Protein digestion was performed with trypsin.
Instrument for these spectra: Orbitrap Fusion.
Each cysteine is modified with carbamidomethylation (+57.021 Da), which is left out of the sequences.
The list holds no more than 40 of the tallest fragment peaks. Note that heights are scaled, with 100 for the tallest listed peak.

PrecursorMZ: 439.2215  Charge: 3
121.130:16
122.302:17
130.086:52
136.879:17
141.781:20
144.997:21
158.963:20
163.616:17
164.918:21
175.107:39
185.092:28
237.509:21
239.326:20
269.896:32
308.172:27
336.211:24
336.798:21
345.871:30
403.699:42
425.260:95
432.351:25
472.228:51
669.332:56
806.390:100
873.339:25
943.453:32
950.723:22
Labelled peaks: y3 +HLR (425.26), y5 +ED (669.33), y6 +H (806.39), y6²⁺ (403.70), y7 +H (943.45), y7²⁺ (472.23), b2-H2O (185.09), a2 (175.11), int(AVH) (308.17)
Possible sequences:
1. TTAVHHEDHLR (good, 90%)
Formula: C55H86N20O18
Precursor error: -0.2 ppm
Intensity explained: 53%
Precursor neutral mass: 1314.643 Da